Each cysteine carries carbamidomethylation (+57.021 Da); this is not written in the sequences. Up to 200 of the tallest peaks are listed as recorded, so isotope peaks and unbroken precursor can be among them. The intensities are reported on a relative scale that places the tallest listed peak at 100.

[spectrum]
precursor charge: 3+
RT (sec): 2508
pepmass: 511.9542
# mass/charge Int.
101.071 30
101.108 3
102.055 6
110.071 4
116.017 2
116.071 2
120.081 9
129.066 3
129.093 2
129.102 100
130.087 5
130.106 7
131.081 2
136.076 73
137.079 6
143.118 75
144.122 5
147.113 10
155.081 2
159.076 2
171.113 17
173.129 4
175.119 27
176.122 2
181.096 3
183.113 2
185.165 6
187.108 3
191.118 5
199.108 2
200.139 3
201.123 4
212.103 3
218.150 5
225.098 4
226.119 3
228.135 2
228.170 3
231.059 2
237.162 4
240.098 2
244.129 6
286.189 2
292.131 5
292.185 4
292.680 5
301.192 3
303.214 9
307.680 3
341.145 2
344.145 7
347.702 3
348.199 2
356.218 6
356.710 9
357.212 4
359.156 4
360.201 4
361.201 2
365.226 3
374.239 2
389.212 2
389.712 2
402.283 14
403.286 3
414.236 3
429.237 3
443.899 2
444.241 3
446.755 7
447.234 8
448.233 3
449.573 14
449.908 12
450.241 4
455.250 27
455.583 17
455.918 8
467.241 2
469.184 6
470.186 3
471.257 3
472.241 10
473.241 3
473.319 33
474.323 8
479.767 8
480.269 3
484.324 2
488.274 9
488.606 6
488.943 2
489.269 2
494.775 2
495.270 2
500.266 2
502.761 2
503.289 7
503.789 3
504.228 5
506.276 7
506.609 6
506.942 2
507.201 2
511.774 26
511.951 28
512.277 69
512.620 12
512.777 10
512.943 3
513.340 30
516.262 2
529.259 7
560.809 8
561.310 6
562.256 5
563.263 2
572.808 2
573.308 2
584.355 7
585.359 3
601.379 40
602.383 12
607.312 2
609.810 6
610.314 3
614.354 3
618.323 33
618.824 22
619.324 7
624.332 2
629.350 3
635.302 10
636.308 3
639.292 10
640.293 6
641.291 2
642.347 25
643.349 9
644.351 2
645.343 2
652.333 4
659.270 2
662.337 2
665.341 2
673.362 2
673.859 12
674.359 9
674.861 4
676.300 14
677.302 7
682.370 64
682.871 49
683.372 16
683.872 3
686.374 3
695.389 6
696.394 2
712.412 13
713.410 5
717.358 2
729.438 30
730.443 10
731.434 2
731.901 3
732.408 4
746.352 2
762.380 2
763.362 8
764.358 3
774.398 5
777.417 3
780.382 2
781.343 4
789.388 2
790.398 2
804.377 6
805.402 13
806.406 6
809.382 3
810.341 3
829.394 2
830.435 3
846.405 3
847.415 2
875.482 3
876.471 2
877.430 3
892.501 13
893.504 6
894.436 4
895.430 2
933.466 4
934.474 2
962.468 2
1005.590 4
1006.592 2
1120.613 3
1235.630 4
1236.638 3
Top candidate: AVKDDLYQQAVKR
Certainty: high, 90%
Modifications: none | Elemental formula: C67H112N20O21 | Backbone bonds with an ion: 12 of 12 | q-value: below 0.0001 | Neutral mass: 1532.841 Da
Fragment annotation:
m/z 101.071: imm(Q)
m/z 101.108: imm(K)
m/z 136.076: imm(Y)
m/z 137.079: imm(Y) iso1
m/z 143.118: a(2)
m/z 144.122: a(2) iso1
m/z 171.113: b(2)
m/z 175.119: y(1)
m/z 176.122: y(1) iso1
m/z 199.108: b(4)-NH3++
m/z 228.170: VK internal
m/z 237.162: y(4)++
m/z 244.129: KD internal
m/z 286.189: y(2)-NH3
m/z 292.131: YQ internal
m/z 292.680: y(5)-NH3++
m/z 301.192: y(5)++
m/z 303.214: y(2)
m/z 344.145: DDL internal
m/z 356.710: y(6)-NH3++
m/z 357.212: y(6)-NH3++ iso1
m/z 359.156: KDD internal
m/z 365.226: y(6)++
m/z 402.283: y(3)
m/z 403.286: y(3) iso1
m/z 414.236: b(4)
m/z 446.755: y(7)++
m/z 455.250: y(11)+++
m/z 455.583: y(11)+++ iso1
m/z 455.918: y(11)+++ iso2
m/z 467.241: b(8)++
m/z 472.241: KDDL internal
m/z 473.241: KDDL internal iso1
m/z 473.319: y(4)
m/z 474.323: y(4) iso1
m/z 488.274: y(12)+++
m/z 488.606: y(12)+++ iso1
m/z 488.943: y(12)+++ iso2
m/z 503.289: y(8)++
m/z 503.789: y(8)++ iso1
m/z 506.276: precursor-NH3+++
m/z 506.609: precursor-NH3+++ iso1
m/z 506.942: precursor-NH3+++ iso2
m/z 511.951: precursor+++
m/z 529.259: b(5)
m/z 560.809: y(9)++
m/z 561.310: y(9)++ iso1
m/z 584.355: y(5)-NH3
m/z 585.359: y(5)-NH3 iso1
m/z 601.379: y(5)
m/z 602.383: y(5) iso1
m/z 607.312: b(11)-H2O++
m/z 609.810: y(10)-NH3++
m/z 610.314: y(10)-NH3++ iso1
m/z 614.354: a(6)
m/z 618.323: y(10)++
m/z 618.824: y(10)++ iso1
m/z 619.324: y(10)++ iso2
m/z 624.332: b(6)-H2O
m/z 642.347: b(6)
m/z 643.349: b(6) iso1
m/z 644.351: b(6) iso2
m/z 673.362: y(11)-H2O++
m/z 673.859: y(11)-NH3++
m/z 674.359: y(11)-NH3++ iso1
m/z 674.861: y(11)-NH3++ iso2
m/z 682.370: y(11)++
m/z 682.871: y(11)++ iso1
m/z 683.372: y(11)++ iso2
m/z 683.872: y(11)++ iso3
m/z 712.412: y(6)-NH3
m/z 713.410: y(6)-NH3 iso1
m/z 729.438: y(6)
m/z 730.443: y(6) iso1
m/z 731.901: y(12)++
m/z 732.408: y(12)++ iso1
m/z 777.417: a(7)
m/z 805.402: b(7)
m/z 806.406: b(7) iso1
m/z 875.482: y(7)-NH3
m/z 892.501: y(7)
m/z 893.504: y(7) iso1
m/z 933.466: b(8)
m/z 934.474: b(8) iso1
m/z 1005.590: y(8)
m/z 1006.592: y(8) iso1
m/z 1120.613: y(9)
m/z 1235.630: y(10)
m/z 1236.638: y(10) iso1

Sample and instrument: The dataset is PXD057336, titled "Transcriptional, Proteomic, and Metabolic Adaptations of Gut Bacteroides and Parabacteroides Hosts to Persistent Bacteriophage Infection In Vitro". Cleaved with trypsin. Instrument: Orbitrap Exploris 480; fragmentation: HCD.